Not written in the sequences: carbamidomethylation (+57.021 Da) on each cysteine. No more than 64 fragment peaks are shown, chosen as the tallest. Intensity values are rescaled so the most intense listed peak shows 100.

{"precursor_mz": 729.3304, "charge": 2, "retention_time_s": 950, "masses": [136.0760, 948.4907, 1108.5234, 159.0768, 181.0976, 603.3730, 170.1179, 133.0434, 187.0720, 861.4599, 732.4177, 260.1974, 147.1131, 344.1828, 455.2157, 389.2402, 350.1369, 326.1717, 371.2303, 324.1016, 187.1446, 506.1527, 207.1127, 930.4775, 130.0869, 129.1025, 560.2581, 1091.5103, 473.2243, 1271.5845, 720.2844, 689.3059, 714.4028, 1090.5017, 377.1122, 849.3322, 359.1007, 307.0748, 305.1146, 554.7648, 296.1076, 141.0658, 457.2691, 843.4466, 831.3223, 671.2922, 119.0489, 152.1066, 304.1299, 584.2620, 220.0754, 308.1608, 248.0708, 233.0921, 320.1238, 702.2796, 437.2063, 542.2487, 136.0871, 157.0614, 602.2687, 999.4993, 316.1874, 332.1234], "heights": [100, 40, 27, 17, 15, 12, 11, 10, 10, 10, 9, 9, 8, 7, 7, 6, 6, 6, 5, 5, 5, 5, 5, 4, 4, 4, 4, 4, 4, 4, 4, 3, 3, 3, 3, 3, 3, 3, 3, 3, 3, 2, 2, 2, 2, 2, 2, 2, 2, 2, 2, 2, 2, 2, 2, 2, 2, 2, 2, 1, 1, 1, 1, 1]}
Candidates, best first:
* DAYCSEEK[+86.0368]ELK - probable, 90%
Molecular formula: C61H96N14O25S; Mass error: +4.8 ppm; Intensity explained: 82%; Backbone bonds with an ion: 9 of 10; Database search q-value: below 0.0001; Protein: Microtubule-associated protein 1B (Map1b, P14873); Position in protein: 1221-1231; Neutral mass: 1456.646 Da; Order not fixed by the main ion series: D1-A2
Peak labels:
m/z 129.10: y1-H2O
m/z 130.09: y1-NH3
m/z 133.04: C(cam) immonium
m/z 136.08: Y immonium
m/z 147.11: y1
m/z 159.08: a2
m/z 187.07: b2
m/z 220.08: internal CS-CO
m/z 248.07: internal CS
m/z 260.20: y2
m/z 296.11: internal YC-CO
m/z 316.19: internal EK[+86.0368]-CO
m/z 324.10: internal YC
m/z 326.17: internal EK[+86.0368]-H2O
m/z 332.12: b3-H2O
m/z 344.18: internal EK[+86.0368]
m/z 350.14: b3
m/z 359.10: internal CSE-H2O
m/z 371.23: y3-H2O
m/z 377.11: internal CSE
m/z 389.24: y3
m/z 455.22: internal EEK[+86.0368]-H2O
m/z 457.27: internal K[+86.0368]EL
m/z 473.22: internal EEK[+86.0368]
m/z 506.15: internal CSEE
m/z 554.76: y8^2+
m/z 560.26: internal SEEK[+86.0368]
m/z 602.27: internal EEK[+86.0368]E
m/z 603.37: y4
m/z 714.40: y5-H2O
m/z 732.42: y5
m/z 843.45: y6-H2O
m/z 861.46: y6
m/z 930.48: y7-H2O
m/z 948.49: y7
m/z 1090.50: y8-H2O
m/z 1091.51: y8-H2O isotope
m/z 1108.52: y8
m/z 1271.58: y9

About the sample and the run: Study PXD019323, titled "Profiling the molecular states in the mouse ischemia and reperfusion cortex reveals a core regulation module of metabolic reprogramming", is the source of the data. Sample source (organism): Mus musculus. Cleavage enzyme: trypsin. Fragmentation was carried out by HCD, with Q Exactive Plus as the instrument.